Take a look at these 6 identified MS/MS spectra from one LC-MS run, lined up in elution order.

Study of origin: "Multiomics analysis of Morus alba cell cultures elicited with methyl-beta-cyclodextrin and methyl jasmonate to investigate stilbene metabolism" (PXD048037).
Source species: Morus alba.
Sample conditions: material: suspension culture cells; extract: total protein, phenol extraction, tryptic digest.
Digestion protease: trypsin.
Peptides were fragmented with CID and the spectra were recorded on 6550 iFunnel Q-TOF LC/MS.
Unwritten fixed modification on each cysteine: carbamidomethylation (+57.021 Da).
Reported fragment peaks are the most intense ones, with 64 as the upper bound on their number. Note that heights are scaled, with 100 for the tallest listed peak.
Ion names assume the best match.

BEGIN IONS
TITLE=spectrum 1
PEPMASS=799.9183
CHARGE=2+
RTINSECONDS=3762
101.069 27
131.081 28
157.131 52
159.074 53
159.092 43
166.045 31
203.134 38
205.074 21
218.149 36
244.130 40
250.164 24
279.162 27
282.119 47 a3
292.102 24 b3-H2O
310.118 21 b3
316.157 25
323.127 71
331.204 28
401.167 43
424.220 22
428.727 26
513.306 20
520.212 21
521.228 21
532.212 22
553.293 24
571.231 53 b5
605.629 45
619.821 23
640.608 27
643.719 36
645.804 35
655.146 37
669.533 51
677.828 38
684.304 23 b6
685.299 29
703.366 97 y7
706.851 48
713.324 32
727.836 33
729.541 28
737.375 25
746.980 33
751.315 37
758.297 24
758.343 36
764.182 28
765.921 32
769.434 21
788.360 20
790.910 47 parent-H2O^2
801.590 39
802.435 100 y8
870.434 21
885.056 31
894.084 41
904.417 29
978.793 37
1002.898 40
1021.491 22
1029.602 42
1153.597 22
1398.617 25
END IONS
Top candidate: DGHFNILVATDVAAR
Certainty: 90%

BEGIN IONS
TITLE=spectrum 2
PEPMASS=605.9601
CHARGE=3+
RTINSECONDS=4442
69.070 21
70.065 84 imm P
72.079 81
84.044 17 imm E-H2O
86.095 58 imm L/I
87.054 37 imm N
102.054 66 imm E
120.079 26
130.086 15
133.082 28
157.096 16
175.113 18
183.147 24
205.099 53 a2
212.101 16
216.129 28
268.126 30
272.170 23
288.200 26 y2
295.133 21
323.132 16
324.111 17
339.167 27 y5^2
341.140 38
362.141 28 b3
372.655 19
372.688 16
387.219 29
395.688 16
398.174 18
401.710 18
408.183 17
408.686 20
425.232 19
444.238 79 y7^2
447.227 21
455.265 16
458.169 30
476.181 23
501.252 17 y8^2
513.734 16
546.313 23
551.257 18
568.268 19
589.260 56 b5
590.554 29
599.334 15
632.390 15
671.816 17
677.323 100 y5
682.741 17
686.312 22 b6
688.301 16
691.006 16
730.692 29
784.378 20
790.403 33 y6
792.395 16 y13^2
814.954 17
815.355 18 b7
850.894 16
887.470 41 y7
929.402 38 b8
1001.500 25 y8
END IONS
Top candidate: TMEINPENPIMEELR
Certainty: 99%

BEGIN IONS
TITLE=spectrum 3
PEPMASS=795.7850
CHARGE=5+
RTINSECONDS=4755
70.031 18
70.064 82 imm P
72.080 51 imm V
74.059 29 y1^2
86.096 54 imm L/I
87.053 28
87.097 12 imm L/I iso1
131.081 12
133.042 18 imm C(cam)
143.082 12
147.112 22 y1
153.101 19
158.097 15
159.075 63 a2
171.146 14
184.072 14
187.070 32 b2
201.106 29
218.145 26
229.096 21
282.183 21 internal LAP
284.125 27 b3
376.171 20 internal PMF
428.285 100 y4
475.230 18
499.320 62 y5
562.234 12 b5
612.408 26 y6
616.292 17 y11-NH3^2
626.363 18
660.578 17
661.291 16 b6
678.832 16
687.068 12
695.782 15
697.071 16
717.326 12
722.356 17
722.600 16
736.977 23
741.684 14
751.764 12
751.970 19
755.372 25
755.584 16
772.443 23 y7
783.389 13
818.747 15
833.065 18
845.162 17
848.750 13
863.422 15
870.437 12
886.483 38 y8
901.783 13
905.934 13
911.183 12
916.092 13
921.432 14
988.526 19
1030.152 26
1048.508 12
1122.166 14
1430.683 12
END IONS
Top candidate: DAPMFVVGVNEHEYKPELNVVSNASCTTNCLAPLAK
Certainty: 90%

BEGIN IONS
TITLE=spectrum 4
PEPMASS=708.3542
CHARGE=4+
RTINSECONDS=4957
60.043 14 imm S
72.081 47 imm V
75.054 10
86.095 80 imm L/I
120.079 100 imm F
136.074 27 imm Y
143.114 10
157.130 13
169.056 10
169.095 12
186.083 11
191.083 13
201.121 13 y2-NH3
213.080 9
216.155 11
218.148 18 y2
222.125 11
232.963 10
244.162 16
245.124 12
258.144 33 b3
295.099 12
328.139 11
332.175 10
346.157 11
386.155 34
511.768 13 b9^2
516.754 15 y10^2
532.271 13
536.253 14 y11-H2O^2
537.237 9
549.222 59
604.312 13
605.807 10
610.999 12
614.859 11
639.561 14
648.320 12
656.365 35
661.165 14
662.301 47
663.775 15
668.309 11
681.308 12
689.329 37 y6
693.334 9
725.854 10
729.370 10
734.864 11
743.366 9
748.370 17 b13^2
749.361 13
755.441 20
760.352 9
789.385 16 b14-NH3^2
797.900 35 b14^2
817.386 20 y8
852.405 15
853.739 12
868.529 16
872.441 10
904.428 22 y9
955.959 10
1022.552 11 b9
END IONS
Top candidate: SGLYGQIFRPDNFVFGQSGAGNNWAK
Certainty: 90%

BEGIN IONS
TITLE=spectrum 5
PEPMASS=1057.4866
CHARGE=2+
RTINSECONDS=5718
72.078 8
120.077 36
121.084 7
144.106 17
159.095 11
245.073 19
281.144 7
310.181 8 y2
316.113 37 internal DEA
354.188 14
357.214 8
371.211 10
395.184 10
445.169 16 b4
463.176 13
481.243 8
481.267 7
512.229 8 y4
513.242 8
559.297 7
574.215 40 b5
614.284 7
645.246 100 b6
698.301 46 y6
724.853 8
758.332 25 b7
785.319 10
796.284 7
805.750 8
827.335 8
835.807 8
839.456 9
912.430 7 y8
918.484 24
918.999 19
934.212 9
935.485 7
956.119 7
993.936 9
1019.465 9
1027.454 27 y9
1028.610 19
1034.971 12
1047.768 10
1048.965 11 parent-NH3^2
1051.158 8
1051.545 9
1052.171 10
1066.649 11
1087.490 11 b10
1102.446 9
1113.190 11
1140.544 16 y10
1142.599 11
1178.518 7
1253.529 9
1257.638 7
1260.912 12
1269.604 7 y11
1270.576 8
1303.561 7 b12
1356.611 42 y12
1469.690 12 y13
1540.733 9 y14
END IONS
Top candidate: (-17.03)-QAFDEAISELDTLGEDSYK
Certainty: 90%

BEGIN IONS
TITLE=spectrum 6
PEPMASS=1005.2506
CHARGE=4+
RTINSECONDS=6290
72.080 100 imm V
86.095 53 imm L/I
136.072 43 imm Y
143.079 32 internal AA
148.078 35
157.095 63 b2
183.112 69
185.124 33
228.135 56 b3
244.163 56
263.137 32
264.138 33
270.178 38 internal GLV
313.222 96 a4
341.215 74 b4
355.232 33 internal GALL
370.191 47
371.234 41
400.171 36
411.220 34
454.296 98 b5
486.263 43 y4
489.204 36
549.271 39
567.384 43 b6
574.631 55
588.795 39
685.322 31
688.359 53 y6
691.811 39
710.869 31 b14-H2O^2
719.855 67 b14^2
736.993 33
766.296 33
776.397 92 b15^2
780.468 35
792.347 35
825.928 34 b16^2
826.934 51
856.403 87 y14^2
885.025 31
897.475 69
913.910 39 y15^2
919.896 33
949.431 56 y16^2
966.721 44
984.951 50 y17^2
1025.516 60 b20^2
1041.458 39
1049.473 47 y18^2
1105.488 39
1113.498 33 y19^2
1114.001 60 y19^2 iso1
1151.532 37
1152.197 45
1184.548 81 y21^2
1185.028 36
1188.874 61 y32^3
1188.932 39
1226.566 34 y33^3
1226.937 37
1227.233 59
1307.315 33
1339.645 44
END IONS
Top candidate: VGALLLCDMAHISGLVAAQEAADPFEYCDIVTTTTHK
Certainty: 90%